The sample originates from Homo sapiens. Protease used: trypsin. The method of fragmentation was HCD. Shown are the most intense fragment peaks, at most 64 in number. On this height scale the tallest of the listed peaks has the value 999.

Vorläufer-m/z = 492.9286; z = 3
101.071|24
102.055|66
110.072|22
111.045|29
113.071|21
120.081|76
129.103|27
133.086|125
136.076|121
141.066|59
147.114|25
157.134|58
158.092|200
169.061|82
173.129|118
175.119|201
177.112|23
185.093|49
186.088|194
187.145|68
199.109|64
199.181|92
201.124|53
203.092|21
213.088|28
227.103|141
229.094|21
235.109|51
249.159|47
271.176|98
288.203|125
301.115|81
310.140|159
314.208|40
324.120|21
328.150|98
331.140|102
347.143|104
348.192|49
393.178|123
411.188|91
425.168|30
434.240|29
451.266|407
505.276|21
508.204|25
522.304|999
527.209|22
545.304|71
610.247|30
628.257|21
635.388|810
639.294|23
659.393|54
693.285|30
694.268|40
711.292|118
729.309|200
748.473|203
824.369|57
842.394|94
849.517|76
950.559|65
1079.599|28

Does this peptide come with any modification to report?
No, nothing to report.

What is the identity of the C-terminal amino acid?
Arginine (R).

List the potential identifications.
NADPETTLLAYLR (high)

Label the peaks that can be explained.
102.06 [imm E], 136.08 [imm Y], 158.09 [a2], 169.06 [b2-NH3], 175.12 [y1], 185.09 [internal DP-CO], 186.09 [b2], 199.11 [internal PE-CO], 213.09 [internal DP], 227.10 [internal PE], 235.11 [internal AY], 271.18 [y2-NH3], 288.20 [y2], 301.12 [b3], 310.14 [internal PET-H2O], 328.15 [internal PET], 348.19 [internal LAY], 434.24 [y3-NH3], 451.27 [y3], 505.28 [y4-NH3], 522.30 [y4], 527.21 [b5], 610.25 [b6-H2O], 628.26 [b6], 635.39 [y5], 711.29 [b7-H2O], 729.31 [b7], 748.47 [y6], 842.39 [b8], 849.52 [y7], 950.56 [y8]

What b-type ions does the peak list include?
b2, b3, b5, b6, b7 and b8.

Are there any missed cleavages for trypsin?
None were missed.